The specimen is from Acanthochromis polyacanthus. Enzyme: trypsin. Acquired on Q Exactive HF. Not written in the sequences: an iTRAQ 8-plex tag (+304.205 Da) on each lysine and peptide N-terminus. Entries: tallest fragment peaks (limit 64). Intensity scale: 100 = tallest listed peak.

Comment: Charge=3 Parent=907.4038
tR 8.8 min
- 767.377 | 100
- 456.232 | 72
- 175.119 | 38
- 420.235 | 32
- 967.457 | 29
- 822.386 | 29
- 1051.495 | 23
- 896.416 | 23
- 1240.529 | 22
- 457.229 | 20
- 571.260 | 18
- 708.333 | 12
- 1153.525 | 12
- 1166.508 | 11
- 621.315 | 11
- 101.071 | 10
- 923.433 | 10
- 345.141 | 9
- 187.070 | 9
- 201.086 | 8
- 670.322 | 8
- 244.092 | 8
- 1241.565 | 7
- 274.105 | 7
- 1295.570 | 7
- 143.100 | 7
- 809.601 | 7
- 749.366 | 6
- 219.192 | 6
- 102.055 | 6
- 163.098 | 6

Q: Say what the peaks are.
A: 175.12 [y1]; 456.23 [y4]; 571.26 [y5]; 670.32 [y6]; 767.38 [y7]; 896.42 [y8]; 967.46 [y9]; 1153.53 [y11]; 420.24 [b1]; 621.32 [b3]; 708.33 [b4]; 822.39 [b5]; 923.43 [b6]; 1051.50 [b7]; 1166.51 [b8]; 749.37 [y7-18]; 187.07 [GE internal]; 201.09 [EA internal]; 244.09 [QD internal]; 274.11 [GES internal]; 345.14 [TQD internal]; 101.07 [imm(Q)]; 102.06 [imm(E)]

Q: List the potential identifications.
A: DSNSNTQDQGESGEAEPVDGSHR, confident

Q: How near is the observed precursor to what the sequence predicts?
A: Computed m/z 907.4026, giving +1.3 ppm error.

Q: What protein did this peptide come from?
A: E3 ubiquitin-protein ligase HUWE1 (A0A3Q1G563), residues 2271 to 2293.

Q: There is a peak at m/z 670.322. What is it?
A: The peak at m/z 670.322 is assigned to y6, which represents the last 6 residues (VDGSHR), charge 1+.

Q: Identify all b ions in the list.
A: b1, b3, b4, b5, b6, b7 and b8.